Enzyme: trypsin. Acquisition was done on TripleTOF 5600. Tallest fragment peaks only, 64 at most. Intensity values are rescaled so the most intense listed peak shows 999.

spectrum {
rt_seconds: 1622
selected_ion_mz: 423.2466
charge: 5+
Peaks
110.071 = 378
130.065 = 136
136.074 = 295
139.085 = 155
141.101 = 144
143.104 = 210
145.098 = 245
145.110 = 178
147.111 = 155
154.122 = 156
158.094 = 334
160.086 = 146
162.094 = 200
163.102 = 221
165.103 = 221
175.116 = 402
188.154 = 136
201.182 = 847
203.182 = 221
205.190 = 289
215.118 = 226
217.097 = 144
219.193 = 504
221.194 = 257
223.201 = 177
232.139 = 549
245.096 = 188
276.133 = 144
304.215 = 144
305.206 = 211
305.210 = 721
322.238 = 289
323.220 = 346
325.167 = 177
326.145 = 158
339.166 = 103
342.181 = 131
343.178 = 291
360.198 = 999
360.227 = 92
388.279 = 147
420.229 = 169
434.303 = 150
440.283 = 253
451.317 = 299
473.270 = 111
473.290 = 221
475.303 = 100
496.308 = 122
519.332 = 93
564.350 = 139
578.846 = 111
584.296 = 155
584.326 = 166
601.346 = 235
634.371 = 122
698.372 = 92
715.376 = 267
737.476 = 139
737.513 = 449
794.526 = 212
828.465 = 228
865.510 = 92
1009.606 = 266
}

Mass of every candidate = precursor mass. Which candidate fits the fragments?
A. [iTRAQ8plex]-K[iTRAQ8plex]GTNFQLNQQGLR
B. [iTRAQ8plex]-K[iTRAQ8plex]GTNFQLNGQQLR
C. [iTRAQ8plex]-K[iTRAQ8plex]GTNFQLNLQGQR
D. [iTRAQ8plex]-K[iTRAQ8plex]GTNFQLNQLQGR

Final answer: D, [iTRAQ8plex]-K[iTRAQ8plex]GTNFQLNQLQGR.

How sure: 0.99
Peak annotations: y1-NH3 = 158.094; y1 = 175.116; y2-NH3 = 215.118; y2 = 232.139; whole tag = 305.210; y3-NH3 = 343.178; y3 = 360.198; y4 = 473.290; b4-H2O^2 = 496.308; b5^2 = 578.846; y5-NH3 = 584.326; y5 = 601.346; b6-NH3^2 = 634.371; y6 = 715.376; b1 = 737.513; b2 = 794.526; y7 = 828.465; b4 = 1009.606